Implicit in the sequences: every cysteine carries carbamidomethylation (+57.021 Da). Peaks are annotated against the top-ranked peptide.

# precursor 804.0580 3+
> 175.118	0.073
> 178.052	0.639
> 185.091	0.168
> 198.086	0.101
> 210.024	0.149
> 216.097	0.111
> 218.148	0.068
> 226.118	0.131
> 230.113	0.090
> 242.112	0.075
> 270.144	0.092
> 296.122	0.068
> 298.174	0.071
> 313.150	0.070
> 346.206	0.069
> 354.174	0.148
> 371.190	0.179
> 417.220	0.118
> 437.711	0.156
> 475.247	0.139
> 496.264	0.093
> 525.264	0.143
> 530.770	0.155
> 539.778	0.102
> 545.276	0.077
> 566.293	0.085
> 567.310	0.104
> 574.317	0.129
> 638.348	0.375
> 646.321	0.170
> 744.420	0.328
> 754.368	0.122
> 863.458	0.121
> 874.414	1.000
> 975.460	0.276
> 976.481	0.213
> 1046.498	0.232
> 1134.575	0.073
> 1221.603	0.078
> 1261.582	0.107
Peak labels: y1 +R (175.118), y4 +GQG (417.220), y5 +Q (545.276), y6 +T (646.321), y8 +PM (874.414), y8^2 (437.711), y9 +T (975.460), y10 +A (1046.498), y12 +SQ (1261.582), b3 +LPS (298.174), b6 +PTA (567.310), b7 +A (638.348), b9 +PQ (863.458), internal PS (185.091), internal QS-H2O (198.086), internal QS (216.097), internal PQ (226.118), internal TQ (230.113), internal PTA (270.144), internal PQQ (354.174), internal PSPTAA (525.264), internal PTAAPQ (566.293)
First choice: LPSPTAAPQQSASQATPMTQGQGR [99%]
PTMs: none | Error: -7.7 ppm | Bonds covered: 12 of 23 | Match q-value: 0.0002

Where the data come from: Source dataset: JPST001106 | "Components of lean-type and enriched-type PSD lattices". Synaptic plasma membrane treated with octylglucoside; chloroform/methanol precipitation; MPEX PTS-soluble and insoluble fractions; reduction, alkylation, trypsin digestion; C18 cleanup; Easy nLC1000 with Q Exactive Plus; Mascot search against rat SwissProt. Recorded for this sample: organism: Rattus norvegicus. Digestion protease: trypsin. Spectra were acquired by HCD fragmentation.